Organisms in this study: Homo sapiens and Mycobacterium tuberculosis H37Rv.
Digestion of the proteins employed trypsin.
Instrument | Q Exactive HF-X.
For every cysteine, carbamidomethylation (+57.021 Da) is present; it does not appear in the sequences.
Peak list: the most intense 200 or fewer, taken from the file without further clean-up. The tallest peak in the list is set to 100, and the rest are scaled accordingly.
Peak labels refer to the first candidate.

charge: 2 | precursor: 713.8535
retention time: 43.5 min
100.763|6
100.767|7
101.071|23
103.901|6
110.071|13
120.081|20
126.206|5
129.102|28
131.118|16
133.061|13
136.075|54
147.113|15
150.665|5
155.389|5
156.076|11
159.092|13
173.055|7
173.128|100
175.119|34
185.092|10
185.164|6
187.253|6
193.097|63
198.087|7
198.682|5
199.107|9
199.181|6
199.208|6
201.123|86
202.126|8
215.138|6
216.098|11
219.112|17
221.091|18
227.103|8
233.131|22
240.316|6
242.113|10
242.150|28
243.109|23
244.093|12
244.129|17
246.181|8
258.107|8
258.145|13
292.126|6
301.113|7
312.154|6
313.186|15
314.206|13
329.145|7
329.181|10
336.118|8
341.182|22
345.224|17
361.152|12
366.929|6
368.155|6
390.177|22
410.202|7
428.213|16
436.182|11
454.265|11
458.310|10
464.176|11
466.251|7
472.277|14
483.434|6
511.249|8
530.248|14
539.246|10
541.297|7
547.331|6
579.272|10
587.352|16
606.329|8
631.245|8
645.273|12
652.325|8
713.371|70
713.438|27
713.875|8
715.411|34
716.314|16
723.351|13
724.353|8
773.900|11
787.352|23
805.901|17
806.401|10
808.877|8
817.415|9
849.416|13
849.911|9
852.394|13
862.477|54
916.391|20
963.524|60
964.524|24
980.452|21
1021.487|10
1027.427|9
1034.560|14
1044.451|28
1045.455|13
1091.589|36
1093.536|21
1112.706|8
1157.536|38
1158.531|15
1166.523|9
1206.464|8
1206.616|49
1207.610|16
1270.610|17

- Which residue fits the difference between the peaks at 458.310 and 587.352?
  It works out to 129.042, which fits glutamate (E) (residue mass 129.043).

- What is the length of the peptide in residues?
  13 amino acid residues.

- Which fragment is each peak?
  Q immonium at 101.07, F immonium at 120.08, Y immonium at 136.08, y1 at 175.12, a2 at 193.10, b2 at 221.09, int DGA at 244.09, b3 at 336.12, y3 at 345.22, a5 at 436.18, y4 at 458.31, b5 at 464.18, y5 at 587.35, y7 at 862.48, y8 at 963.52, y8+i at 964.52, y9 at 1034.56, y10 at 1091.59, y11 at 1206.62, y11+i at 1207.61

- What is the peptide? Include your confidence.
  GYDGATFQEIAVR
Match probability: 0.99
Likely co-fragmented peptide: TVIQSPSGVILQEAADM(ox)HAR/3 at m/z 713.70, with b2 at 201.12, b3 at 314.21, y4 at 530.25, y5 at 645.27, y6 at 716.31, y7 at 787.35, y8 at 916.39, y9 at 1044.45, y10 at 1157.54